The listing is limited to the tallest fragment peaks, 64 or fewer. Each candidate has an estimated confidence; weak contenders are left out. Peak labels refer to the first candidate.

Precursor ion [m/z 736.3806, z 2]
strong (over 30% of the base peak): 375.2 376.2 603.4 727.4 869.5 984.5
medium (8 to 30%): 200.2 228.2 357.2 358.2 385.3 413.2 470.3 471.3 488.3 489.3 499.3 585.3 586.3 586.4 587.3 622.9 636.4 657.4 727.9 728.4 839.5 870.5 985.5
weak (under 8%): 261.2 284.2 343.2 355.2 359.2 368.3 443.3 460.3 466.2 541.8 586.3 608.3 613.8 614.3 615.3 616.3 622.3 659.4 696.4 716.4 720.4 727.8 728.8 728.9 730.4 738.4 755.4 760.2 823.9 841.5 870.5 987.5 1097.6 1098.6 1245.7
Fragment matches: a2 = 200.2, b2 = 228.2, b3-H2O = 357.2, y3-NH3 = 368.3, b3 = 375.2, y3 = 385.3, a4 = 460.3, b4-H2O = 470.3, b4 = 488.3, b4 isotope = 489.3, y4 = 499.3, b5-H2O = 585.3, y5 or b5-NH3 = 586.3, b5 = 603.4, y11++ = 622.9, y6 = 657.4, precursor-H2O++ = 727.4, y7-NH3 = 755.4, y8 = 869.5, y8 isotope = 870.5, y9 = 984.5, y9 isotope = 985.5, y10 = 1097.6
Candidate sequences:
* QVFIDPDASNPIR (prob. 99%)
Modified residues: none
Molecular formula: C65H102N18O21
Monoisotopic mass: 1470.7467 Da
Precursor error: -0.0 ppm
Explained intensity: 61%
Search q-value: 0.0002
Measured neutral mass: 1470.747 Da
Specificity: one end was not made by the enzyme
Residues the ladder does not order: Q1-V2, P6-D7, A8-S9, P11-R13

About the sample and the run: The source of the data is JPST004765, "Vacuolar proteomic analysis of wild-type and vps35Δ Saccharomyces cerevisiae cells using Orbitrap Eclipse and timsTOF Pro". The sample material stems from Saccharomyces cerevisiae. Label-free proteomics of vacuoles isolated from wild-type and vps35Δ (retromer-deficient) Saccharomyces cerevisiae BY4741 cells harvested at stationary phase. The aim is to identify retromer cargoes that accumulate on vacuoles when retromer fails and that promote vacuolar membrane curvature linked to lipid droplet degradation. Sample conditions: strain: BY4741; material: isolated vacuoles; genotype: wild type; time: stationary phase. The proteins had been digested by trypsin. Fragments were measured at unit resolution, so match them within 0.5 m/z.